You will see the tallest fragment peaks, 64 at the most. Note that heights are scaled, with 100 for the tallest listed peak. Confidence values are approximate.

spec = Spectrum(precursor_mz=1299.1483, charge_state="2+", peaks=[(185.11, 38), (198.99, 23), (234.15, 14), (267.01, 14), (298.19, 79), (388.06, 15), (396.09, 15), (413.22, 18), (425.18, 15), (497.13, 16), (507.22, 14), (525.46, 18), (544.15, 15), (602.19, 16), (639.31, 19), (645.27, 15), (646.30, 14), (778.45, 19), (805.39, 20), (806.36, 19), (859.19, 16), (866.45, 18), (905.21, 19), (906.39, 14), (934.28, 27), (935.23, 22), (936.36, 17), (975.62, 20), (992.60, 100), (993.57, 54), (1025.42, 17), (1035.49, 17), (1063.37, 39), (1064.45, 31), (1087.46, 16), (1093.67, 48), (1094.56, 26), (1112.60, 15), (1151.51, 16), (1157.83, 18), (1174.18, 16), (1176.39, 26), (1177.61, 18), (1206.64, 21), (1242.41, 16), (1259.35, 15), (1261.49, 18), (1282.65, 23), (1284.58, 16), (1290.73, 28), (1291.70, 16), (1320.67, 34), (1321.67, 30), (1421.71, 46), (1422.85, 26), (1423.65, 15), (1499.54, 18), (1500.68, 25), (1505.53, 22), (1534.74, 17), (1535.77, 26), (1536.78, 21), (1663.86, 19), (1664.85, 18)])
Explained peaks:
y1 +R[Label:13C(6)15N(4)]	185.11
y2 +L	298.19
y3 +D	413.22
y5 +LI	639.31
y8 +PQQ	992.60
y9 +T	1093.67
y10 +L	1206.64
y11 +N	1320.67
y12 +T	1421.71
y13 +I	1534.74
y14 +E	1663.86
b3 +NFY	425.18
b6 +NEH	805.39
b7 +E	934.28
b8 +E	1063.37
b9 +I	1176.39
y3-NH3	396.09
a2	234.15
y8 isotope	993.57
b8 isotope	1064.45
y9 isotope	1094.56
y11 isotope	1321.67
y12 isotope	1422.85
y14 isotope	1664.85
Leading candidate: NFYNEHEEITNLTPQQLIDLR[Label:13C(6)15N(4)] (confidence 99%)
Modifications: a heavy SILAC label on R21
Monoisotopic mass: 2596.2797 Da
Precursor mass error: +0.9 ppm
Share of listed intensity explained: 52%
Species: Homo sapiens
Measured neutral mass: 2596.282 Da

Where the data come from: Material from Homo sapiens was analysed. These spectra were measured on Orbitrap Fusion. Fragment tolerance: 0.5 m/z.